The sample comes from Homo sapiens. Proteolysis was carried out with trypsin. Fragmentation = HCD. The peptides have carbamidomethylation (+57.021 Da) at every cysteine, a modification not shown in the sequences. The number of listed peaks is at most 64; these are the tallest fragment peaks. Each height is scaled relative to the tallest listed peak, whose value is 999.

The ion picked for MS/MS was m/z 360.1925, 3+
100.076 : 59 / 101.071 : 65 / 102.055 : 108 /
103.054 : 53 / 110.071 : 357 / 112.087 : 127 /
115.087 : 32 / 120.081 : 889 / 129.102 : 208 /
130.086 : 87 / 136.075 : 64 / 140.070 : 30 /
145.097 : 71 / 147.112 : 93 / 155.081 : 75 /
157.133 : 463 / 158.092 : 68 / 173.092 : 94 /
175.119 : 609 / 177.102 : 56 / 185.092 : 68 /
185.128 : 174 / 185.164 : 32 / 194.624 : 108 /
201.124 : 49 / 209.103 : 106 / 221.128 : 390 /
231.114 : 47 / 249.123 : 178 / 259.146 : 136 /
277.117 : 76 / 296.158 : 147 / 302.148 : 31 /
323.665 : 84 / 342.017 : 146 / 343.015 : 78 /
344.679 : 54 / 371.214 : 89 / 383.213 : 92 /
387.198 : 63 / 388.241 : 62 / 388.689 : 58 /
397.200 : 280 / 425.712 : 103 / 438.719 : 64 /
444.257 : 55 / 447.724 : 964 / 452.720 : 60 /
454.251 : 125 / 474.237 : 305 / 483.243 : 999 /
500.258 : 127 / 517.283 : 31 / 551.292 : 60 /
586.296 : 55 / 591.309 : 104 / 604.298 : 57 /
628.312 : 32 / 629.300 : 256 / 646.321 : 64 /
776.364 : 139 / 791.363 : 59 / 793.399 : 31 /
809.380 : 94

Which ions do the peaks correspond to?
483.243 -> y8^2 | 447.724 -> y7^2 | 120.081 -> F immonium | 175.119 -> y1 | 157.133 -> a2 | 221.128 -> int(TF-CO) | 474.237 -> y8-H2O^2 | 397.200 -> y6^2 | 629.300 -> y5-NH3 | 249.123 -> int(TF) | 185.128 -> b2 | 776.364 -> y6-NH3 | 259.146 -> y4^2 | 500.258 -> y4-NH3 | 112.087 -> R-NH3 immonium | 194.624 -> y3^2 | 102.055 -> E immonium | 173.092 -> int(AT) | 371.214 -> y3-NH3 | 323.665 -> y5^2 | 277.117 -> int(FE) | 155.081 -> int(AT-H2O) | 145.097 -> int(AT-CO) | 158.092 -> y1-NH3 | 646.321 -> y5 | 438.719 -> y7-H2O^2 | 388.241 -> y3 | 388.689 -> y6-NH3^2 | 231.114 -> int(TF-H2O) | 628.312 -> y5-H2O | 517.283 -> y4 | 793.399 -> y6

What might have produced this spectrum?
IATFEEGRR
Confidence: 99%
Other possibilities: nothing close